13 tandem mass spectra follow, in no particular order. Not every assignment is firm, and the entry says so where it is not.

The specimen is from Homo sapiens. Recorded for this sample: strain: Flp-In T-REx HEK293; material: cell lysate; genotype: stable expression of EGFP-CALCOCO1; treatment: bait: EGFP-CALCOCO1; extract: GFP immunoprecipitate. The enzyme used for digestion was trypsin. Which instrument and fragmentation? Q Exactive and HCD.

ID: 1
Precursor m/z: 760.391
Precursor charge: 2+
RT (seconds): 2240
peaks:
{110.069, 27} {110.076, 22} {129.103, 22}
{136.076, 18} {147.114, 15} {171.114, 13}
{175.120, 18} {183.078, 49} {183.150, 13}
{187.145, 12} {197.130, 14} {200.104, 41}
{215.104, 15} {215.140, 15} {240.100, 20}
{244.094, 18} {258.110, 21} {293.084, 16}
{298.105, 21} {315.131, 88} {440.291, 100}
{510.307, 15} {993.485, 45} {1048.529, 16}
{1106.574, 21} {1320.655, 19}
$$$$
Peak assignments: y(1) +K 147.114 | y(8) 993.485 | y(9) +L 1106.574 | y(11) +DV 1320.655 | b(2) +AQ 200.104 | b(3) +D 315.131 | y(1)-H2O 129.103 | b(2)-NH3 183.078 | b(3)-NH3 298.105 | int(DV) 215.104 | int(QE-H2O) 240.100 | int(QD) 244.094 | int(QE) 258.110
Rank 1: AQDVLVQEM(+31.99)EVVK (confidence 0.35) or other (confidence 0.65)

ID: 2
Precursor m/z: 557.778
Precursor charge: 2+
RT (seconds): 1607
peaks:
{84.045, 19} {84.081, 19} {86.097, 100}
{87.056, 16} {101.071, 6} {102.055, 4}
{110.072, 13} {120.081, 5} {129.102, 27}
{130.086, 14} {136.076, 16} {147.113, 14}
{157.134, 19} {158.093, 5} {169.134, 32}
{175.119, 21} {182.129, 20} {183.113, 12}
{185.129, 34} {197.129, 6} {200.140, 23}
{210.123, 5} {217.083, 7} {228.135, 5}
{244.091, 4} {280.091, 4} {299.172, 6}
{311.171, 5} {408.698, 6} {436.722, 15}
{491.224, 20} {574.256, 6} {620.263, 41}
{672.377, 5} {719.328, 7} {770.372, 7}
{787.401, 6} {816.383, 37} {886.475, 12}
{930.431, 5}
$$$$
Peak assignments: y(1) +R 175.119 | y(5) 491.224 | y(6) +E 620.263 | y(7) +V 719.328 | y(8) +P 816.383 | y(8)++ 408.698 | y(9) +N 930.431 | b(2) +IA 185.129 | b(3) +N 299.172 | y(1)-NH3 158.093 | a(2) 157.134 | int(PV-CO) 169.134 | int(PV) 197.129 | int(NPV) 311.171 | immonium E-H2O 84.045 | immonium L/I 86.097 | immonium N 87.056 | immonium E 102.055
Rank 1: IANPVEGS(+27.99)SGR (confidence 0.45) or IANPVEGSS(+27.99)GR (confidence 0.45)
The fragments leave the site open.
Taxon: Homo sapiens

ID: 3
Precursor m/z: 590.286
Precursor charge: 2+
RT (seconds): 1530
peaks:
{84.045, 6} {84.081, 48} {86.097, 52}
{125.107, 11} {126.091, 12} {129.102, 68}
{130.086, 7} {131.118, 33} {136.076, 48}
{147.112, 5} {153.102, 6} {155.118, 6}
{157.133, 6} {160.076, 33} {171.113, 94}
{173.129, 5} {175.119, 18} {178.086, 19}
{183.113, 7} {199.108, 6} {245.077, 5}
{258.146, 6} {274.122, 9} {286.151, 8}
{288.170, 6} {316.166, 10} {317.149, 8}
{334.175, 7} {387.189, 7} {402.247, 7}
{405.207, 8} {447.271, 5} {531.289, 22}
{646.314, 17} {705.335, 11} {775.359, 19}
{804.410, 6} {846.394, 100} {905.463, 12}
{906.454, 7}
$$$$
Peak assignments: y(1) +R 175.119 | y(3) +VQ 402.247 | y(4) +E 531.289 | y(5) +D 646.314 | y(6) +E 775.359 | y(7) +A 846.394 | b(2) +(+42.01)-YK 334.175 | y(2)-NH3 286.151 | b(2)-H2O 316.166 | b(2)-NH3 317.149 | a(1) 178.086 | immonium E-H2O 84.045 | immonium K-NH3 84.081 | immonium Y 136.076
Rank 1: (+42.01)-YKAEDEVQR (confidence 0.85) or YK(+42.01)AEDEVQR (confidence 0.05)
The fragments leave the site open.
Matched intensity: 44%

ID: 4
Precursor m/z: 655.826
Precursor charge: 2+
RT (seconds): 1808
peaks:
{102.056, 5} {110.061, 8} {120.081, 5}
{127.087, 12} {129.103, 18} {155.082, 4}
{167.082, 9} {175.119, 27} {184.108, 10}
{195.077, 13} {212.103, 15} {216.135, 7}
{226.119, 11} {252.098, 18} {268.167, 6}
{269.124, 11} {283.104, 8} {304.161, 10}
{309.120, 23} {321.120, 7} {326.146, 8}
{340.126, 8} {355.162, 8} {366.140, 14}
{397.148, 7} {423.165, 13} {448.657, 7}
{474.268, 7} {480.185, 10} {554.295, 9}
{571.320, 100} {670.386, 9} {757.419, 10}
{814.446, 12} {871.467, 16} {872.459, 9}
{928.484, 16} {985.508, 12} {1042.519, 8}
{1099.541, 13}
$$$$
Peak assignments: y(1) +R 175.119 | y(2) +E 304.161 | y(4) +GI 474.268 | y(5) +P 571.320 | y(6) +V 670.386 | y(7) +S 757.419 | y(8) +G 814.446 | y(9) +G 871.467 | y(10) +G 928.484 | y(11) +G 985.508 | y(12) +G 1042.519 | y(13) +G 1099.541 | b(1) +(+26.02)-Q 155.082 | b(2) +G 212.103 | b(3) +G 269.124 | b(4) +G 326.146 | y(5)-NH3 554.295 | b(2)-NH3 195.077 | b(3)-NH3 252.098 | b(4)-NH3 309.120 | b(5)-NH3 366.140 | b(6)-NH3 423.165 | b(7)-NH3 480.185 | a(1) 127.087 | a(2) 184.108 | int(PGI) 268.167 | immonium E 102.056
Rank 1: (+26.02)-QGGGGGGGSVPGIER (confidence 0.30) or other (confidence 0.70)

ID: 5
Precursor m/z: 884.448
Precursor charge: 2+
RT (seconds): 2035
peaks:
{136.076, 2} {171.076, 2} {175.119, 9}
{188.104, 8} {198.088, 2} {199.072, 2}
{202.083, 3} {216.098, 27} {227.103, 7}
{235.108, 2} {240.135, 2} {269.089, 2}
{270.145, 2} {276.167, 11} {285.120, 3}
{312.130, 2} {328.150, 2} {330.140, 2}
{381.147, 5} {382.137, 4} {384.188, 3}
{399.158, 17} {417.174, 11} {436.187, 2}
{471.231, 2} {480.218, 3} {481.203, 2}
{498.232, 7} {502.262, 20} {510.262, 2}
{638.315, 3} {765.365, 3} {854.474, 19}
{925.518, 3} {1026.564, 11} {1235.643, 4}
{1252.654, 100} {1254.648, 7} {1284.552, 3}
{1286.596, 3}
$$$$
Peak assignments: y(4) 502.262 | y(8) 854.474 | y(9) +A 925.518 | y(10) +T 1026.564 | y(12) +PE 1252.654 | b(2) +NT 216.098 | b(3) +N 330.140 | b(4) +S 417.174 | y(12)-NH3 1235.643 | b(2)-H2O 198.088 | b(2)-NH3 199.072 | b(3)-H2O 312.130 | b(4)-H2O 399.158 | b(5)-H2O 498.232 | a(2) 188.104 | int(NS) 202.083 | int(PE) 227.103 | int(APA) 240.135 | int(TAP) 270.145 | int(PET) 328.150
Rank 1: NTNSVPETAPAAIPET(+27.99)K (confidence 0.40) or other (confidence 0.60)

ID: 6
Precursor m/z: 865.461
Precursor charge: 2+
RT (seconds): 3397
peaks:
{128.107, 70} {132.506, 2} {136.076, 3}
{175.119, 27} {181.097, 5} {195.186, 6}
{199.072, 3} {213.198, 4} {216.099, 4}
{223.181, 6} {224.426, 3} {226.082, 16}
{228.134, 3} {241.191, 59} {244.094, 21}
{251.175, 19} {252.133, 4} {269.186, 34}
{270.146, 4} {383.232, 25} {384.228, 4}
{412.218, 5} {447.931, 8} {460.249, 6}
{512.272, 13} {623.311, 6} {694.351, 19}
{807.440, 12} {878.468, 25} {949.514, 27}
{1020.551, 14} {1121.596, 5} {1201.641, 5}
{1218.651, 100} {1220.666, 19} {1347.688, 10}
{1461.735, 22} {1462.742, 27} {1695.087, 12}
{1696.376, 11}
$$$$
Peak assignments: y(1) +R 175.119 | y(4) +GLD 460.249 | y(5) +Y 623.311 | y(6) +A 694.351 | y(7) +I 807.440 | y(8) +A 878.468 | y(9) +A 949.514 | y(10) +A 1020.551 | y(11) +T 1121.596 | y(12) +P 1218.651 | y(13) +E 1347.688 | y(14) +N 1461.735 | b(2) +(+42.01)-II 269.186 | b(3) +N 383.232 | b(4) +E 512.272 | y(12)-NH3 1201.641 | b(2)-H2O 251.175 | a(1) 128.107 | a(2) 241.191 | int(NE-CO) 216.099 | int(NE-H2O) 226.082 | int(IN) 228.134 | int(NE) 244.094 | int(PTA-H2O) 252.133 | int(PTA) 270.146 | int(PTAAA) 412.218 | immonium Y 136.076 | y(14) isotope 1462.742
Rank 1: (+42.01)-IINEPTAAAIAYGLDR (confidence 0.85) or other (confidence 0.15)
Matched intensity: 88%; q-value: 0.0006

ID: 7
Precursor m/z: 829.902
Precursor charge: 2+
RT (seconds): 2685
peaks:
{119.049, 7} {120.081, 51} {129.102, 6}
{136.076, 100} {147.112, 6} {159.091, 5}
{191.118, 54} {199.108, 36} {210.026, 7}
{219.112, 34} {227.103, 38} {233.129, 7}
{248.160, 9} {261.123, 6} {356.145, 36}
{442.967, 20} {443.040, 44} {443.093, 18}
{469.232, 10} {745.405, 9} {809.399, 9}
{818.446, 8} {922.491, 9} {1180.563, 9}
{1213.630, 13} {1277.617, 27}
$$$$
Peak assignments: y(1) +K 147.112 | y(2) +T 248.160 | y(7) 809.399 | y(8) +I 922.491 | y(10) +EE 1180.563 | y(11) +P 1277.617 | b(2) +AF 219.112 | y(1)-H2O 129.102 | y(7)-CH4SO 745.405 | y(11)-CH4SO 1213.630 | a(2) 191.118 | int(PE-CO) 199.108 | int(PE) 227.103 | int(YP-CO) 233.129 | int(YP) 261.123 | int(PEE) 356.145 | immonium F 120.081 | immonium Y 136.076
Rank 1: AFYPEEIS(+27.99)SM(+15.99)VLTK (confidence 0.40) or AFYPEEISS(+27.99)M(+15.99)VLTK (confidence 0.40) or other (confidence 0.20)
The fragments leave the site open.

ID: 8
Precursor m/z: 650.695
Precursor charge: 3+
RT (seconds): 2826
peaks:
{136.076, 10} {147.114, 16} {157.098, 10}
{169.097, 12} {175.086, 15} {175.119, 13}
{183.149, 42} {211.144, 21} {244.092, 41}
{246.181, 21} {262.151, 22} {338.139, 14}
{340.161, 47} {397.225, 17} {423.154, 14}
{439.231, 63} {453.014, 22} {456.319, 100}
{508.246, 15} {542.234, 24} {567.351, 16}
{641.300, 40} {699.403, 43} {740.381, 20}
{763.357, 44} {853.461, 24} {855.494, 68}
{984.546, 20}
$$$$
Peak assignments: y(1) +K 147.114 | y(2) +V 246.181 | y(4) +PI 456.319 | y(6) +DQ 699.403 | y(8) +GV 855.494 | y(9) +E 984.546 | b(5) 439.231 | b(6) +W(+15.99) 641.300 | b(7) +V 740.381 | b(8) +L 853.461 | y(5)-NH3 567.351 | int(GV) 157.098 | int(PA) 169.097 | int(PI-CO) 183.149 | int(PI) 211.144 | int(DQ) 244.092 | int(PAGN) 340.161 | int(PAGNW(+15.99)) 542.234
Rank 1: VPAGNW(+15.99)VLIEGVDQPIVK (confidence 0.70) or other (confidence 0.30)

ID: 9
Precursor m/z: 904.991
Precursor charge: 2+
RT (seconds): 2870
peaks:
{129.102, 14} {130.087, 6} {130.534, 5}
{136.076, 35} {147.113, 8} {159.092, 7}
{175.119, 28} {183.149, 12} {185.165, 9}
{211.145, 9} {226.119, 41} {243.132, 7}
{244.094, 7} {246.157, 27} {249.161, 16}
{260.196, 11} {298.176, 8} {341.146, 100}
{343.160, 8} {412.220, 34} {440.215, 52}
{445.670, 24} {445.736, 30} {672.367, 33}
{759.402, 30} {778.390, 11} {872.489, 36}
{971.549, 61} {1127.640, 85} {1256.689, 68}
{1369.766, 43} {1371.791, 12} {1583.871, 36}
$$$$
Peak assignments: y(1) +R 175.119 | y(2) +A 246.157 | y(6) 672.367 | y(7) +S 759.402 | y(8) +L 872.489 | y(9) +V 971.549 | y(11) +GV 1127.640 | y(12) +E 1256.689 | y(13) +L 1369.766 | y(15) +DV 1583.871 | b(2) +PQ 226.119 | b(3) +D 341.146 | b(4) +V 440.215 | a(4) 412.220 | int(LE) 243.132 | int(QD) 244.094 | int(LSP) 298.176 | int(QDV) 343.160
Rank 1: PQDVLEGVVLSPSLEAR (confidence 0.99)
Matched intensity: 77%; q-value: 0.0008

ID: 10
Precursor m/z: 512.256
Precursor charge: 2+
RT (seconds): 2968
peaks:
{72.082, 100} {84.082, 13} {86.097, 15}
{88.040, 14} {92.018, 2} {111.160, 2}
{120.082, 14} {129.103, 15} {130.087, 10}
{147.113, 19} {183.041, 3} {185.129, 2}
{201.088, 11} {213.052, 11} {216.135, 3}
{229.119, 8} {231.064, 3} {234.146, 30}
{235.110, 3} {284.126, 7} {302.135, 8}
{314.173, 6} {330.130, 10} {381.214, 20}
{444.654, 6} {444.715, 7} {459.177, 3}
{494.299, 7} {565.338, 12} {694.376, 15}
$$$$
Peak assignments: y(1) +K 147.113 | y(2) +S 234.146 | y(3) +F 381.214 | y(4) +I 494.299 | y(5) +A 565.338 | y(6) +E 694.376 | b(2) +(+27.99)-SD 231.064 | b(3) +V 330.130 | b(4) +E 459.177 | y(1)-H2O 129.103 | y(1)-NH3 130.087 | y(2)-H2O 216.135 | b(2)-H2O 213.052 | a(1) 88.040 | a(3) 302.135 | int(AI) 185.129 | int(EA) 201.088 | int(VE) 229.119 | int(FS) 235.110 | int(EAI) 314.173 | immonium V 72.082 | immonium K-NH3 84.082 | immonium L/I 86.097 | immonium F 120.082
Rank 1: (+27.99)-SDVEAIFSK (confidence 0.75) or S(+27.99)DVEAIFSK (confidence 0.15)
The fragments leave the site open.

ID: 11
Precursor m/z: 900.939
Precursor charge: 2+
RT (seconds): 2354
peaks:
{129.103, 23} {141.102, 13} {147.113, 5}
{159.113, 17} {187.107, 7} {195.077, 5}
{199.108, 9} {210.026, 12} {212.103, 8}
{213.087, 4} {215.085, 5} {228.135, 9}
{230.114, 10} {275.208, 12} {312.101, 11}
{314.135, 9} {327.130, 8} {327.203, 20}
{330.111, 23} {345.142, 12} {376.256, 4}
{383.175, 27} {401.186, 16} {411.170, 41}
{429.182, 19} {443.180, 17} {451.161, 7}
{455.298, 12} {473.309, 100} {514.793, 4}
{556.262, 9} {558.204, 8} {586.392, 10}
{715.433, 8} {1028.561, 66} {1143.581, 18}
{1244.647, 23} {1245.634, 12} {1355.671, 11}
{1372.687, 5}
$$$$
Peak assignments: y(1) +K 147.113 | y(2) +K 275.208 | y(3) +T 376.256 | y(4) +P 473.309 | y(5) +I 586.392 | y(6) +E 715.433 | y(9) +PTD 1028.561 | y(9)++ 514.793 | y(10) +D 1143.581 | y(11) +T 1244.647 | y(12) +Q 1372.687 | b(3) +C(+39.99)VS 330.111 | b(4) +V 429.182 | y(1)-H2O 129.103 | y(4)-H2O 455.298 | y(12)-NH3 1355.671 | b(3)-H2O 312.101 | b(4)-H2O 411.170 | a(2) 215.085 | a(4) 401.186 | int(VS-CO) 159.113 | int(VS) 187.107 | int(PT) 199.108 | int(QT-H2O) 212.103 | int(DP) 213.087 | int(VQ) 228.135 | int(QT) 230.114 | int(TDP) 314.135 | int(QTD-H2O) 327.130 | int(PTK) 327.203 | int(QTD) 345.142 | int(PTDE) 443.180 | int(PTDEI) 556.262
Rank 1: C(+39.99)VSVQTDPTDEIPTKK (confidence 0.70) or other (confidence 0.30)

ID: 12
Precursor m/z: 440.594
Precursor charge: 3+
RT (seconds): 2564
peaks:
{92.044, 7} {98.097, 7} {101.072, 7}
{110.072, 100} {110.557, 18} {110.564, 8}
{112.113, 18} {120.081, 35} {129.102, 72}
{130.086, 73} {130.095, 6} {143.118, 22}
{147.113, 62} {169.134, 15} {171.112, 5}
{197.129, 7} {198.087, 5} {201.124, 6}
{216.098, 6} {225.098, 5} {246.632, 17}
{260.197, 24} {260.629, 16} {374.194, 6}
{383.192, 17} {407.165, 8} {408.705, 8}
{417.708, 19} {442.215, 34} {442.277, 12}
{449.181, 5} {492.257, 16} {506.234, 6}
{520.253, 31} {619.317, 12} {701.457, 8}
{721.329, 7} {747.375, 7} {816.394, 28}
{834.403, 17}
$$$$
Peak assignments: y(1) +K 147.113 | y(2) +L 260.197 | y(6) 701.457 | b(2) +(+26.02)-IG 197.129 | b(4) +AD 383.192 | b(5) +H 520.253 | b(5)++ 260.629 | b(6) +V 619.317 | b(7) +Q 747.375 | b(7)++ 374.194 | b(8) +S 834.403 | b(8)++ 417.708 | y(1)-H2O 129.102 | y(1)-NH3 130.086 | b(8)-H2O 816.394 | b(8)-H2O++ 408.705 | a(1) 112.113 | a(2) 169.134 | a(5) 492.257 | int(QS-H2O) 198.087 | int(SL) 201.124 | int(QS) 216.098 | immonium Q 101.072 | immonium H 110.072
Rank 1: (+26.02)-IGADHVQSLLLK (confidence 0.85) or other (confidence 0.15)
Matched intensity: 74%; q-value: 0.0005; Taxon: Homo sapiens

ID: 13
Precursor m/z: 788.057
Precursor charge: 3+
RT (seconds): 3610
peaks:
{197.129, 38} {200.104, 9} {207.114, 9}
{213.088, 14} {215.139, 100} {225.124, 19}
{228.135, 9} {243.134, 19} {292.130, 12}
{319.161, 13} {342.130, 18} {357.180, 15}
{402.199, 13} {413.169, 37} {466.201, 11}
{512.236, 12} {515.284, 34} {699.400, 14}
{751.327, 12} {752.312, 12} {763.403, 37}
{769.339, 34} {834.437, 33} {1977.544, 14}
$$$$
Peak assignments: y(3) +GDK 319.161 | y(4) +M(+15.99) 466.201 | y(7) +AIL 763.403 | y(8) +A 834.437 | b(2) +(+42.01)-SI 243.134 | b(3) +N 357.180 | b(7) 769.339 | y(4)-CH4SO 402.199 | y(5)-CH4SO 515.284 | y(7)-CH4SO 699.400 | b(2)-H2O 225.124 | b(7)-H2O 751.327 | b(7)-NH3 752.312 | a(2) 215.139 | int(QA) 200.104 | int(PD) 213.088 | int(IN) 228.135 | int(AYG) 292.130 | int(PDE) 342.130 | int(PDEA) 413.169 | int(PDEAV) 512.236
Rank 1: (+42.01)-SINPDEAVAYGAAVQAAILM(+15.99)GDK (confidence 0.40) or other (confidence 0.60)